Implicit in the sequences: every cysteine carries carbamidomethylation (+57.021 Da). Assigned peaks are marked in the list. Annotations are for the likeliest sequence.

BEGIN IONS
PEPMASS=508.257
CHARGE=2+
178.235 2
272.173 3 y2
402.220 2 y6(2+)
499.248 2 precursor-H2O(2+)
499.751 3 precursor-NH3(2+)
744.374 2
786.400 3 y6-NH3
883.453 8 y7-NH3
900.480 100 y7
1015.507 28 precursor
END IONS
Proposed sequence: DPNNFRPR [high]
Formula: C43H66N16O13 | Monoisotopic mass: 1014.4995 Da | Matched intensity: 98% | Bonds covered: 3 of 7 | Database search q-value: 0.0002 | Precursor neutral mass: 1014.499 Da | Residues whose order the peaks leave open: N3-R6, P7-R8

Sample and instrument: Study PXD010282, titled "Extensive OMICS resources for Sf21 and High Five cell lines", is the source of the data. Organisms in this study: Spodoptera frugiperda and Trichoplusia ni. Recorded for this sample: strain: High Five; material: cells; extract: tryptic peptides, high pH reversed-phase prefractionated; method: MaxQuant Andromeda peak list, HCD FTMS. Proteins were subjected to digestion with trypsin. The software merged each recognised isotope cluster into one peak at charge 1.